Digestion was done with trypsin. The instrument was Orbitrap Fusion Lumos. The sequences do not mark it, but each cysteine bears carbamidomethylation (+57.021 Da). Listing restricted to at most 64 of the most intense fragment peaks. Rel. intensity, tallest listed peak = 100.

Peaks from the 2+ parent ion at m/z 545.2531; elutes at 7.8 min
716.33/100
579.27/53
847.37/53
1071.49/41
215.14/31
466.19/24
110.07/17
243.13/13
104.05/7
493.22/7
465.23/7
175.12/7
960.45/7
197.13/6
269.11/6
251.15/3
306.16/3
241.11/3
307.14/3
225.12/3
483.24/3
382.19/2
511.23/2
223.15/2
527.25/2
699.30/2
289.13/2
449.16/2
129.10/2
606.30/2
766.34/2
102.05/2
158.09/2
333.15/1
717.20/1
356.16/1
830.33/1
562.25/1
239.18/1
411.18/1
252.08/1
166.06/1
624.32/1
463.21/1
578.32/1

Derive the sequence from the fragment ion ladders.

With a charge of 2+, the precursor at m/z 545.2531 amounts to 1088.492 Da as a neutral molecule.

Starting from water plus a proton (19.018), the y series reads from the C-terminus:
y1 175.12: +156.10 = R
y2 306.16: +131.04 = M
y3 466.19: +160.03 = C(+57.02)
y4 579.27: +113.08 = L/I
y5 716.33: +137.06 = H
y6 847.37: +131.04 = M
y7 960.45: +113.08 = L/I
From the end of the y ladder to the whole peptide (MH+): 129.05 = E

b series, read from the N-terminus, beginning at a proton (1.007):
b2 243.13: +242.12 = a gap that could be E + L/I, or K + N
b4 511.23: +268.10 = a gap that could be H + M
b5 624.32: +113.09 = L/I
(MH+ - H2O) less the final b ion: 447.17 = residues left unassigned

Peptide: ELMHLCMR | calculated mass: 1088.493 Da. The steps do not tell L from I, so the letters chosen there are not shown by the ladders.

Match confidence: 99%
Assigned peaks: 175.12 y1 | 306.16 y2 | 466.19 y3 | 579.27 y4 | 716.33 y5 | 847.37 y6 | 960.45 y7 | 243.13 b2 | 511.23 b4 | 624.32 b5 | 158.09 y1-NH3 | 289.13 y2-NH3 | 449.16 y3-NH3 | 562.25 y4-NH3 | 699.30 y5-NH3 | 225.12 b2-H2O | 356.16 b3-H2O | 493.22 b4-H2O | 606.30 b5-H2O | 766.34 b6-H2O | 102.05 a1 | 215.14 a2 | 483.24 a4 | 223.15 internal HL-CO | 241.11 internal MH-CO | 251.15 internal HL | 269.11 internal MH | 382.19 internal LMH | 411.18 internal HLC | 104.05 imm(M) | 110.07 imm(H)